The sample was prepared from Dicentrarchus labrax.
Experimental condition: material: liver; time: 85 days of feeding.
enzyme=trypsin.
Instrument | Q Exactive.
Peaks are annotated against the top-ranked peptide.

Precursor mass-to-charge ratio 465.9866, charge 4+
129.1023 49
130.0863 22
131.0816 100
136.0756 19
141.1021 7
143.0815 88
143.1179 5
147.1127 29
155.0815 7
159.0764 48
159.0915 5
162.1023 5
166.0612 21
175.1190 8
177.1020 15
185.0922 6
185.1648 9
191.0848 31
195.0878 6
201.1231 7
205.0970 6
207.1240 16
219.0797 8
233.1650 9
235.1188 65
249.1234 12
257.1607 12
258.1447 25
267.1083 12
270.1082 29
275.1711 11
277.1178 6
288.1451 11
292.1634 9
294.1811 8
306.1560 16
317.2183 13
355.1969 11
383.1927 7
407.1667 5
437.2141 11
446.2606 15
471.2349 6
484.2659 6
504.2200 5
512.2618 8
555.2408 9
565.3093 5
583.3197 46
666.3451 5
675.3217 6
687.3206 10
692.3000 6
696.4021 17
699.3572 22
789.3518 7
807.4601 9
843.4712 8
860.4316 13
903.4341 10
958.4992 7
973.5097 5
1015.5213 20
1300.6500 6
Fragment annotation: {"147.1127": "y1 +K", "317.2183": "y3 +GL", "446.2606": "y4 +E", "583.3197": "y5 +H", "292.1634": "y5^2", "696.4021": "y6 +I", "843.4712": "y7 +F", "958.4992": "y8 +D", "1015.5213": "y9 +G", "1300.6500": "y12 +GDI", "699.3572": "y13^2 +P", "512.2618": "y14^3 +H", "159.0764": "b2 +SA", "903.4341": "b10", "129.1023": "y1-18", "130.0863": "y1-17", "565.3093": "y5-18", "471.2349": "y8-17^2", "131.0816": "a2", "270.1082": "int. PGD", "306.1560": "int. APH", "383.1927": "int. PGDI", "407.1667": "int. HPGD", "437.2141": "int. IHEG", "504.2200": "int. PHPGD", "555.2408": "int. PGDIGD"}
Best match: SAAPHPGDIGDFIHEGLK [almost certain]
Modified residues: none; Molecular formula: C83H125N23O26; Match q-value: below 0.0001; Neutral mass: 1859.917 Da; Residues whose order the peaks leave open: S1-A2, A3-P4, G7-I9, G16-L17